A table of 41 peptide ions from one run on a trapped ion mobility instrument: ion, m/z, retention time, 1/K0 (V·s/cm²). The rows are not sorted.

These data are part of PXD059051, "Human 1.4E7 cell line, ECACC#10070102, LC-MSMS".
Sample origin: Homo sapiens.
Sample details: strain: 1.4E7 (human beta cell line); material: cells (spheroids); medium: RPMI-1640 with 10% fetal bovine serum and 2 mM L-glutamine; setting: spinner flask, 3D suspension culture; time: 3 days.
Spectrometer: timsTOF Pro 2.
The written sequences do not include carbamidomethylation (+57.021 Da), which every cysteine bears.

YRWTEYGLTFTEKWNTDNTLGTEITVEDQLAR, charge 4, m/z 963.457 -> 1/K0 1.129, RT 38.0 min
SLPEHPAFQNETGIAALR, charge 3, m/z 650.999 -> 1/K0 0.838, RT 26.4 min
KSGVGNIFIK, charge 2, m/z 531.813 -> 1/K0 0.890, RT 17.6 min
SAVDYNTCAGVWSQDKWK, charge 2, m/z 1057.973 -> 1/K0 1.179, RT 25.3 min
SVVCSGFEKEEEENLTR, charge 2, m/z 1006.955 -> 1/K0 1.125, RT 20.3 min
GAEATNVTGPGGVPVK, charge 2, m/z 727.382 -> 1/K0 0.965, RT 15.0 min
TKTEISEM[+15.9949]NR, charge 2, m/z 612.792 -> 1/K0 0.877, RT 5.0 min
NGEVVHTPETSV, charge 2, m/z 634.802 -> 1/K0 0.931, RT 14.1 min
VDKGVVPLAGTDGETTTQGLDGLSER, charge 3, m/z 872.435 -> 1/K0 1.001, RT 27.7 min
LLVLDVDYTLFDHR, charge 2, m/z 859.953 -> 1/K0 1.150, RT 40.0 min
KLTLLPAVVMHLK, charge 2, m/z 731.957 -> 1/K0 1.070, RT 32.7 min
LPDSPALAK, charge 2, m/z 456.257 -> 1/K0 0.765, RT 14.4 min
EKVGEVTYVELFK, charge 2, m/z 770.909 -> 1/K0 1.034, RT 30.9 min
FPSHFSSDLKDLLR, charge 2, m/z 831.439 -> 1/K0 1.131, RT 31.9 min
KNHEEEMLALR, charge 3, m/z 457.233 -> 1/K0 0.759, RT 13.8 min
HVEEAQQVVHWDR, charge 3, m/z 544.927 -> 1/K0 0.845, RT 14.4 min
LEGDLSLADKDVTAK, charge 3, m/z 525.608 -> 1/K0 0.840, RT 19.2 min
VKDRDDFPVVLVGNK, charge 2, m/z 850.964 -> 1/K0 1.088, RT 23.0 min
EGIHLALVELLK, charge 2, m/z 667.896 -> 1/K0 0.960, RT 38.7 min
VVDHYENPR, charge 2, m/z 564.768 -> 1/K0 0.906, RT 6.4 min
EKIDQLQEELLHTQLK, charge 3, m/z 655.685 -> 1/K0 0.901, RT 30.5 min
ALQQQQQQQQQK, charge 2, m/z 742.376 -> 1/K0 0.974, RT 4.6 min
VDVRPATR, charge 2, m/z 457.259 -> 1/K0 0.809, RT 6.1 min
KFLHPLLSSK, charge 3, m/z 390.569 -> 1/K0 0.758, RT 14.1 min
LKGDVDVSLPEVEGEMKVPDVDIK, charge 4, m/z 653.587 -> 1/K0 0.902, RT 33.3 min
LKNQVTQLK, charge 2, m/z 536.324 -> 1/K0 0.899, RT 7.7 min
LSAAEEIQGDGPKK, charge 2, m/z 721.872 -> 1/K0 1.021, RT 11.4 min
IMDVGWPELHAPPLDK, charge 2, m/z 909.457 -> 1/K0 1.178, RT 34.2 min
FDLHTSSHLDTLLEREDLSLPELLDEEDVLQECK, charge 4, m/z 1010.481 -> 1/K0 1.175, RT 41.4 min
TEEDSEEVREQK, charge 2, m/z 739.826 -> 1/K0 0.975, RT 5.3 min
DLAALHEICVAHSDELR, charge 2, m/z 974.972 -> 1/K0 1.183, RT 28.1 min
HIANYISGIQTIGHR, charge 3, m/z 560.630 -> 1/K0 0.866, RT 22.1 min
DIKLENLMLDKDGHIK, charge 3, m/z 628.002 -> 1/K0 0.879, RT 27.7 min
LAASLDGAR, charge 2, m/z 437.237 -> 1/K0 0.759, RT 11.9 min
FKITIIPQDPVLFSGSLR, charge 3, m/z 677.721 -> 1/K0 0.850, RT 39.3 min
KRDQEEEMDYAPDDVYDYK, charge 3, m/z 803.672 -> 1/K0 0.912, RT 20.1 min
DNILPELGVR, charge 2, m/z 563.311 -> 1/K0 0.854, RT 32.3 min
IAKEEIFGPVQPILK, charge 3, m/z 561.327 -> 1/K0 0.879, RT 31.1 min
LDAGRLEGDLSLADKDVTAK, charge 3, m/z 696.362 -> 1/K0 0.958, RT 28.1 min
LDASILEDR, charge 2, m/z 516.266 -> 1/K0 0.845, RT 24.8 min
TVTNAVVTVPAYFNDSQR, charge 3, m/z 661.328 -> 1/K0 0.955, RT 31.5 min